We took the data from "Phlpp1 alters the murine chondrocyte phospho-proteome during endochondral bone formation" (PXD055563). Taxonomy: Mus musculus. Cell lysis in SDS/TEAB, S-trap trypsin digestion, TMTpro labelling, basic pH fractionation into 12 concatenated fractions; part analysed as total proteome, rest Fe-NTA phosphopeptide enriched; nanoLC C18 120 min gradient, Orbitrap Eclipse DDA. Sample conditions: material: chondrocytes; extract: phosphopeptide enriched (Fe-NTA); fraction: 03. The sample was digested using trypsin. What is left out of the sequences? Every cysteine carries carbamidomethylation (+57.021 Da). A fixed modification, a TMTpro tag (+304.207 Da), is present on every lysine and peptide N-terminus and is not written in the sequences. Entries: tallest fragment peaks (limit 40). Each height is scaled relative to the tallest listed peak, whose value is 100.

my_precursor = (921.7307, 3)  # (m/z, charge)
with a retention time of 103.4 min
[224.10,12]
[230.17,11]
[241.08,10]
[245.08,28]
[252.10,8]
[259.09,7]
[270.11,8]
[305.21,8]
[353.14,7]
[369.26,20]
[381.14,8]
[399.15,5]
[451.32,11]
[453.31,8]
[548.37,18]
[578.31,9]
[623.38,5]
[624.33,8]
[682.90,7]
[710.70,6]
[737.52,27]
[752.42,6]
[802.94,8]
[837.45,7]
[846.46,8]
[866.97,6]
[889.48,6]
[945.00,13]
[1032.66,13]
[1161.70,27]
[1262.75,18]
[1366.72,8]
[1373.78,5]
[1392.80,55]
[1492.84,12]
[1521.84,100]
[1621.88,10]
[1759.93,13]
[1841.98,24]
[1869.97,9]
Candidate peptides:
1) KPAQET(ph)EETSSQES(ph)AEED (confidence 0.50)
2) KPAQET(ph)EETSS(ph)QESAEED (confidence 0.20)
3) KPAQETEET(ph)SSQES(ph)AEED (confidence 0.10)
The peaks do not settle the modification site.
Neutral mass: 2762.170 Da
Ions assigned for the leading candidate:
ion	m/z
y2-H2O	245.08
b1	737.52
b1 2+	369.26
tag ion	305.21
b9-H3PO4 2+	802.94
b10-H3PO4 2+	846.46
b3 2+	453.31
b8-H3PO4 2+	752.42
b6-H3PO4 2+	623.38